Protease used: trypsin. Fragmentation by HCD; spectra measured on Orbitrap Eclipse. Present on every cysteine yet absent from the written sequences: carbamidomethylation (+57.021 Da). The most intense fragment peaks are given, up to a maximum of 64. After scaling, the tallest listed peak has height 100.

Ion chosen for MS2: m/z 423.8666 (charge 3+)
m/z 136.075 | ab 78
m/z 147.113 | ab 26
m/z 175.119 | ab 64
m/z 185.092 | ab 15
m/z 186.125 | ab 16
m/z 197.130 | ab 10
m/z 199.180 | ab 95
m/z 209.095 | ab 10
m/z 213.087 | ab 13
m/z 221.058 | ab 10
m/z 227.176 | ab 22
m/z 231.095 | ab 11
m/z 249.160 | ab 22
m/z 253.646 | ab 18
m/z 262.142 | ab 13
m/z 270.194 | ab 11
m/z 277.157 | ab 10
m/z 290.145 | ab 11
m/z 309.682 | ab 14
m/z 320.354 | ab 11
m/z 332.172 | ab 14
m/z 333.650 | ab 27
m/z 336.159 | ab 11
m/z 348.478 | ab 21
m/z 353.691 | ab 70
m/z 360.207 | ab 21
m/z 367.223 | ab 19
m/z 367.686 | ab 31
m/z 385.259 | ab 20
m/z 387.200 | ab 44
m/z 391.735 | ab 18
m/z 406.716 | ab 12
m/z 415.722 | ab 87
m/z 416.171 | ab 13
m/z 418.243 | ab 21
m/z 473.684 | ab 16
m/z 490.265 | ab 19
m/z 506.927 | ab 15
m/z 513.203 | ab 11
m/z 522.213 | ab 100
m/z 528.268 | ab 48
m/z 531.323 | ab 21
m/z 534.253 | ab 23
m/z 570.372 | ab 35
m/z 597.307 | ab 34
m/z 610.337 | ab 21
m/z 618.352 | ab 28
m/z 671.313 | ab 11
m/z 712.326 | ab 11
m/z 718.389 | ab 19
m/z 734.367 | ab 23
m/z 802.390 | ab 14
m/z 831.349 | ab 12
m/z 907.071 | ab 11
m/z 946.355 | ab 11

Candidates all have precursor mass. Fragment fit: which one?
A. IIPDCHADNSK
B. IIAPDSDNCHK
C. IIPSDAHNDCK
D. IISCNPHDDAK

Choice A (IIPDCHADNSK).

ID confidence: almost certain, 99%
Labelled peaks:
147.113: y1
534.253: y5
671.313: y6
336.159: y6++
831.349: y7
416.171: y7++
946.355: y8
473.684: y8++
522.213: y9++
348.478: y9+++
227.176: b2
513.203: y9-H2O++
199.180: a2